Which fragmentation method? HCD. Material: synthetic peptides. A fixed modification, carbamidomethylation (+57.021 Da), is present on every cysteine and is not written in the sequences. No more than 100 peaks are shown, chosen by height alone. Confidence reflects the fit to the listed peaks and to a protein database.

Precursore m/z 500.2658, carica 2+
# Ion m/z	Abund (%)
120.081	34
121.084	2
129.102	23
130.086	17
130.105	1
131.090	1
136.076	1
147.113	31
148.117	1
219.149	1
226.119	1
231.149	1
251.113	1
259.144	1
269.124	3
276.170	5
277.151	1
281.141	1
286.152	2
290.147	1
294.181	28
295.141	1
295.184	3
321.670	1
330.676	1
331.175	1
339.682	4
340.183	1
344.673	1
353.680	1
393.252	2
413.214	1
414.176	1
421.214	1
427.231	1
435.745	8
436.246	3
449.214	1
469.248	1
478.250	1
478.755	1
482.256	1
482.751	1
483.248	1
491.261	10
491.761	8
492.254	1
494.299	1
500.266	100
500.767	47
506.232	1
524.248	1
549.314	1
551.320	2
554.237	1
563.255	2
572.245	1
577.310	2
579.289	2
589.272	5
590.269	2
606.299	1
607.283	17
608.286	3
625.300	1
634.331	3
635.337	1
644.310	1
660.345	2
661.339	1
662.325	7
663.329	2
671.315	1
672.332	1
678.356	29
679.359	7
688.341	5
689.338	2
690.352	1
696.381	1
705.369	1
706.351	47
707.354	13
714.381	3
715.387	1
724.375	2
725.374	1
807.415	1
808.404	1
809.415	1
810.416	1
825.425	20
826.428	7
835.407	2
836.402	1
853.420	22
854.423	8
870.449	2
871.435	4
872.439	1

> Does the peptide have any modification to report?
The answer is no.

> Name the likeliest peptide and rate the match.
ERYGTVFK
Assignment confidence: very high

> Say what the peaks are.
500.27 parent 2+ | 706.35 b(6) | 500.77 parent 2+ 13C | 120.08 immonium F | 147.11 y(1) | 678.36 a(6) | 294.18 y(2) | 129.10 y(1)-H2O | 853.42 b(7) | 825.43 a(7) | 130.09 y(1)-NH3 | 607.28 b(5) | 707.35 b(6) 13C | 491.26 parent-H2O 2+ | 435.75 y(7) 2+ | 854.42 b(7) 13C | 491.76 parent-H2O 2+ 13C | 679.36 a(6) 13C | 826.43 a(7) 13C | 589.27 b(5)-H2O | 276.17 y(2)-H2O | 688.34 b(6)-H2O | 295.18 y(2) 13C | 608.29 b(5) 13C | 269.12 b(2)-NH3 | 714.38 y(6) | 436.25 y(7) 2+ 13C | 286.15 b(2) | 579.29 a(5) | 689.34 b(6)-H2O 13C | 835.41 b(7)-H2O | 393.25 y(3) | 121.08 immonium F 13C | 551.32 y(5) | 148.12 y(1) 13C | 130.11 y(1)-H2O 13C | 506.23 b(4) | 715.39 y(6) 13C | 295.14 b(5)-H2O 2+ | 344.67 b(6)-H2O 2+ | 136.08 immonium Y | 131.09 y(1)-NH3 13C | 353.68 b(6) 2+ | 449.21 b(3) | 427.23 y(7)-NH3 2+ | 494.30 y(4)

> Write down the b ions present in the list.
b2, b3, b4, b5, b6 and b7.

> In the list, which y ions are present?
y1, y2, y3, y4, y5, y6 and y7.

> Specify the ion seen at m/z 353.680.
m/z 353.680 is b(6) 2+: the first 6 residues (ERYGTV), charge 2+.